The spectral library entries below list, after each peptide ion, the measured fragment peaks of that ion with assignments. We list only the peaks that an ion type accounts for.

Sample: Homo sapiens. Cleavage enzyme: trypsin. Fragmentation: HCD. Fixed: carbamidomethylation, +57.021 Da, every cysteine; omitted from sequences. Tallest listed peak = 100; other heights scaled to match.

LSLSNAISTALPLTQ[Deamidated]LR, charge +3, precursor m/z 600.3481
mass=183.149 i=6 assignment=int. LP-CO
mass=201.124 i=5 assignment=b2
mass=211.144 i=3 assignment=int. LP
mass=273.119 i=3 assignment=int. SNA
mass=288.203 i=8 assignment=y2
mass=355.714 i=5 assignment=y6-H2O 2+
mass=364.719 i=20 assignment=y6 2+
mass=386.202 i=3 assignment=int. LSNA
mass=518.293 i=17 assignment=y4
mass=568.311 i=7 assignment=b6-H2O
mass=586.320 i=10 assignment=b6
mass=631.379 i=11 assignment=y5
mass=699.405 i=3 assignment=b7
mass=711.412 i=3 assignment=y6-NH3
mass=728.430 i=100 assignment=y6
mass=768.427 i=5 assignment=b8-H2O
mass=841.518 i=12 assignment=y7
mass=912.548 i=5 assignment=y8
mass=940.505 i=3 assignment=b10-H2O
mass=1100.637 i=8 assignment=y10
ID confidence: 99%

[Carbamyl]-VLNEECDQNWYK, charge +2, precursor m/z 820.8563
mass=115.087 i=79 assignment=a1
mass=129.103 i=15 assignment=y1-H2O
mass=130.087 i=10 assignment=y1-NH3
mass=136.076 i=27 assignment=immonium Y
mass=143.082 i=100 assignment=b1
mass=147.113 i=49 assignment=y1
mass=216.098 i=11 assignment=int. NE-CO
mass=226.084 i=12 assignment=int. NE-H2O
mass=228.135 i=42 assignment=int. LN
mass=244.093 i=36 assignment=int. NE
mass=256.166 i=40 assignment=b2
mass=310.177 i=76 assignment=y2
mass=357.178 i=39 assignment=int. LNE
mass=373.137 i=11 assignment=int. NEE
mass=496.260 i=39 assignment=y3
mass=610.297 i=32 assignment=y4
mass=721.338 i=11 assignment=y5-NH3
mass=738.359 i=13 assignment=y5
mass=853.390 i=36 assignment=y6
mass=1013.418 i=68 assignment=y7
mass=1142.456 i=66 assignment=y8
mass=1271.505 i=51 assignment=y9
mass=1385.546 i=35 assignment=y10
ID confidence: 99%

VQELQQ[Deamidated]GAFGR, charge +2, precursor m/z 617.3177
mass=200.139 i=24 assignment=a2
mass=211.108 i=20 assignment=b2-NH3
mass=228.134 i=46 assignment=b2
mass=240.098 i=8 assignment=int. QE-H2O
mass=258.108 i=8 assignment=int. QE
mass=357.177 i=30 assignment=b3
mass=371.193 i=7 assignment=int. QEL
mass=490.241 i=13 assignment=y5-NH3
mass=507.267 i=37 assignment=y5
mass=558.773 i=13 assignment=y10-H2O 2+
mass=636.310 i=28 assignment=y6
mass=747.339 i=9 assignment=y7-NH3
mass=764.365 i=48 assignment=y7
mass=877.451 i=45 assignment=y8
mass=988.483 i=10 assignment=y9-H2O
mass=1006.494 i=100 assignment=y9
mass=1117.527 i=9 assignment=y10-NH3
ID confidence: 99%

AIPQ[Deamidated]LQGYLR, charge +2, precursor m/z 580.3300
mass=136.076 i=20 assignment=immonium Y
mass=157.134 i=95 assignment=a2
mass=175.120 i=21 assignment=y1
mass=185.129 i=24 assignment=b2
mass=199.108 i=64 assignment=int. PQ[Deamidated]-CO
mass=214.155 i=3 assignment=int. LQ-CO
mass=227.103 i=96 assignment=int. PQ[Deamidated]
mass=242.151 i=4 assignment=int. LQ
mass=340.187 i=22 assignment=int. IPQ[Deamidated]
mass=468.249 i=9 assignment=int. PQ[Deamidated]LQ
mass=508.289 i=48 assignment=y4
mass=619.320 i=4 assignment=y5-NH3
mass=636.349 i=46 assignment=y5
mass=749.432 i=100 assignment=y6
mass=878.474 i=53 assignment=y7
mass=975.527 i=85 assignment=y8
ID confidence: 99%